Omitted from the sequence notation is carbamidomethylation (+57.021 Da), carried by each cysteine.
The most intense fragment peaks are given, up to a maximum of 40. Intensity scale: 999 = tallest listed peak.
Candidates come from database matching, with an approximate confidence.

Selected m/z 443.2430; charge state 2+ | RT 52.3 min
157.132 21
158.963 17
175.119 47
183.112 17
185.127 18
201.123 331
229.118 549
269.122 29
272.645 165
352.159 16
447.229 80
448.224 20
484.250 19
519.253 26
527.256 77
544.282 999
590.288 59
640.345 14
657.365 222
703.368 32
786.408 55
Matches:
- VEIPGNTR, 0.99
Mods: none; Mass error: -0.2 ppm; Explained intensity: 91%; Cleavages seen: 5 of 7; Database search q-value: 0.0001; From protein: Cupin type-2 domain-containing protein (B9G79_14160, A0A1Z3NB27); Location: 74-81; Stretches of unproven order: G5-T7
Fragment assignments:
* 175.12 = y1
* 201.12 = a2
* 229.12 = b2
* 269.12 = internal PGN
* 272.65 = y5^2+
* 447.23 = y4
* 527.26 = y5-NH3
* 544.28 = y5
* 640.35 = y6-NH3
* 657.37 = y6
* 786.41 = y7

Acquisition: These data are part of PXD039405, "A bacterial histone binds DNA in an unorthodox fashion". Sample details: organism: Bdellovibrio bacteriovorus; material: cells; extract: whole cell extract; method: Q Exactive, HCD, 120 min gradient. Protein digestion was performed with trypsin. MS2 fragmentation method: HCD.